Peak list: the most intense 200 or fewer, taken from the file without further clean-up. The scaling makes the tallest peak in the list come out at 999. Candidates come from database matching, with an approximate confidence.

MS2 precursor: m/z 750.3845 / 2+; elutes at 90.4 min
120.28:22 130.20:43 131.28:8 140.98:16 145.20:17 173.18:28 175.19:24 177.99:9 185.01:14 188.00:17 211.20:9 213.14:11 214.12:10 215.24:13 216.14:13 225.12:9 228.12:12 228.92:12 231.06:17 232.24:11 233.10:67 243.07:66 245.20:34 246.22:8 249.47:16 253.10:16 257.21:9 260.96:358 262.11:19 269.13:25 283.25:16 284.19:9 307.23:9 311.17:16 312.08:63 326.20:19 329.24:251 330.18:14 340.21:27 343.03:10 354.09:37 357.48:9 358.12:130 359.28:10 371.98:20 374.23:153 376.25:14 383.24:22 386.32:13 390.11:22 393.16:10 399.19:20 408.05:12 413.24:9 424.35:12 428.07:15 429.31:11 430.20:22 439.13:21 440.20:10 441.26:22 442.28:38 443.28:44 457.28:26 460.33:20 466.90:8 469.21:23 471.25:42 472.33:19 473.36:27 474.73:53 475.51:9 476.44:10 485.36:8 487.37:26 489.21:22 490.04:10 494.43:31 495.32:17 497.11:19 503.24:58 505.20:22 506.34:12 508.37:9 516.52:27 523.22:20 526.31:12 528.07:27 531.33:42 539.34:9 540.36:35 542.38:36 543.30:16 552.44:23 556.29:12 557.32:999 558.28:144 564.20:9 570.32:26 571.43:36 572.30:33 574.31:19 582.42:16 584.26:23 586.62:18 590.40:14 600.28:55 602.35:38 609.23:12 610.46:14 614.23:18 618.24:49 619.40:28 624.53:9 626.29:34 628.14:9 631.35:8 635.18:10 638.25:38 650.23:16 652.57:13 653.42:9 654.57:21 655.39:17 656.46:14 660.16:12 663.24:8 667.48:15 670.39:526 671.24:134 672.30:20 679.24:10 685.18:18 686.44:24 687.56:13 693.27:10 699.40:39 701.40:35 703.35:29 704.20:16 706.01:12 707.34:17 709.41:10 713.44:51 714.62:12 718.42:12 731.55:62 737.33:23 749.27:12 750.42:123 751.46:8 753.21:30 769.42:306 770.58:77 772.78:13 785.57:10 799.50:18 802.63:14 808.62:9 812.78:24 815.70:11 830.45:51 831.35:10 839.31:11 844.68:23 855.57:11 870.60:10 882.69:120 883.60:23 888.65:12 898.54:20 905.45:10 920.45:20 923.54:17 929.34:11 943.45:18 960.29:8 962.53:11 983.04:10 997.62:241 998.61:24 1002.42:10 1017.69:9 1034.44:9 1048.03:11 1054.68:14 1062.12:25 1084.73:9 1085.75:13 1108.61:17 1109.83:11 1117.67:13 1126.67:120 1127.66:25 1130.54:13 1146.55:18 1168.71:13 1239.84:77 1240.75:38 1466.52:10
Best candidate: MEIEDLVLPMPGR (99%)
Precursor error: +1.4 ppm
Intensity explained: 56%
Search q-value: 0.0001
Source protein: UDP-N-acetylmuramate--L-alanine ligase (murC, A9VWV4)
Protein positions: 273-285
Residues the ladder does not order: M1-E2, P11-G12
Ion assignments:
ion	m/z
y(1) +R	175.19
y(3) +PG	329.24
y(4) +M	460.33
y(5) +P	557.32
y(6) +L	670.39
y(7) +V	769.42
y(8) +L	882.69
y(9) +D	997.62
y(10) +E	1126.67
y(11) +I	1239.84
b(2) +ME	260.96
b(3) +I	374.23
b(4) +E	503.24
b(5) +D	618.24
b(7) +LV	830.45
y(4)-NH3	443.28
y(5)-NH3	540.36
b(2)-H2O	243.07
b(5)-H2O	600.28
b(6)-H2O	713.44
a(2)	233.10
a(6)	703.35
y(5) M+1	558.28
y(6) M+1	671.24
b(6)-H2O M+1	714.62
y(7) M+1	770.58
b(7) M+1	831.35
y(8) M+1	883.60
y(9) M+1	998.61
y(10) M+1	1127.66

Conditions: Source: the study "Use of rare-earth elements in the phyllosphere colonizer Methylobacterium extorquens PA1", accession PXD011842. Source species: Methylorubrum extorquens PA1. Conditions of this sample: strain: PA1; material: bacterial cells. The sample was digested using trypsin. Run on Orbitrap Fusion, fragmented with HCD. Fragment tolerance: 0.5 m/z.